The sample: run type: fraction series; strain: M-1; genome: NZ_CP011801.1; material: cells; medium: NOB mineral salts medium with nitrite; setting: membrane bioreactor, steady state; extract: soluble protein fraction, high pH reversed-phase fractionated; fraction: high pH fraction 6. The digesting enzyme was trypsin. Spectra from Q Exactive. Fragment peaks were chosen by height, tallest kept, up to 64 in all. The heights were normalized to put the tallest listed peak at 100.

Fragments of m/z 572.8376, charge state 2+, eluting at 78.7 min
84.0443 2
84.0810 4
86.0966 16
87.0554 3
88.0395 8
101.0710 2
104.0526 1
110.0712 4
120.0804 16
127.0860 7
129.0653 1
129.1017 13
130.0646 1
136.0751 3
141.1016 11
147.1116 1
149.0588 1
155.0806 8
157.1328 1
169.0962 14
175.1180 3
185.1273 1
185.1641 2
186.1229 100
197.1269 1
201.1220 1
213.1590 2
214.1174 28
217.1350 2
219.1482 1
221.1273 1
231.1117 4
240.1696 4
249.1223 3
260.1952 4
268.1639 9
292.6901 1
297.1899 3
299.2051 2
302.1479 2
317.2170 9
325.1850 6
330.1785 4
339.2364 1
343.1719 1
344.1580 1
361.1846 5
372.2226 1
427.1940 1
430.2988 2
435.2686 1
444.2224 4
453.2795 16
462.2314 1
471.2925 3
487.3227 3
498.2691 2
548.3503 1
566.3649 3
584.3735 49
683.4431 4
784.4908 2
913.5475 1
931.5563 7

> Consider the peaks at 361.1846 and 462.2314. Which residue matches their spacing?
The observed gap, 101.0468, agrees with the residue mass of threonine (T), 101.0477.

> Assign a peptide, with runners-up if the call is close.
* NVFTVPGIGKL [0.99]

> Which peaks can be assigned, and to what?
a2 (186.1229), y6 (584.3735), b2 (214.1174), imm L/I (86.0966), int. PGIGK (453.2795), imm F (120.0804), int. PGI (268.1639), y3 (317.2170), int. PG (155.0806), int. PG-CO (127.0860), y9 (931.5563), int. PGIG (325.1850), b3 (361.1846), int. FT-H2O (231.1117), y2 (260.1952), b4-H2O (444.2224), imm K-NH3 (84.0810), y7 (683.4431), int. FT (249.1223), y5 (487.3227), a1 (87.0554), y8 (784.4908), y4 (430.2988), y3-H2O (299.2051), b3-NH3 (344.1580), b3-H2O (343.1719), y6²⁺ (292.6901), int. VP (197.1269), int. FT-CO (221.1273), b4 (462.2314), y9-H2O (913.5475), int. TV (201.1220)

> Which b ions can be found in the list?
b2, b3 and b4.